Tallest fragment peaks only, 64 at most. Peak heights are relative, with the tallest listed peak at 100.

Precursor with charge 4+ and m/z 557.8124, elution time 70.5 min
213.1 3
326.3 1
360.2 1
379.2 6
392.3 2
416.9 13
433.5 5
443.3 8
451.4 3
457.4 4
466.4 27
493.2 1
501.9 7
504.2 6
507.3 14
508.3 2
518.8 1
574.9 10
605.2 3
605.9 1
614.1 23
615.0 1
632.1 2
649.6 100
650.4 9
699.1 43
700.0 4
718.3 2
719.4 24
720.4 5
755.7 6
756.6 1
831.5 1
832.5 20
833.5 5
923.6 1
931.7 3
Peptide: [+304.2054]-SDPDLVAQNIDVVLNRR
How sure: almost certain, 99%
Could also be: none found
Modified residues: an iTRAQ 8-plex tag on the N-terminus; Chemical formula: C88[13C]7H162N29[15N]O31; Mass error: -1.0 ppm; Cleavages seen: 5 of 16; Measured neutral mass: 2227.220 Da
Annotation:
b5²⁺	416.9
y11³⁺	433.5
y12³⁺ or b6²⁺	466.4
b7²⁺	501.9
y13³⁺	504.2
b2	507.3
b2 isotope	508.3
y15³⁺	574.9
y10²⁺ or b9-H2O²⁺	614.1
y11²⁺	649.6
y12²⁺	699.1
b4	719.4
b4 isotope	720.4
y13²⁺	755.7
b5	832.5
b5 isotope	833.5
b6	931.7

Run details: Organism(s): Rattus rattus. Sample details: material: INS-1E insulinoma cells; strain: INS-1E. Enzymatic digestion was performed using trypsin. The instrument was LTQ Orbitrap Velos, and the fragmentation method was CID. Fragment m/z values are accurate only to about 0.5.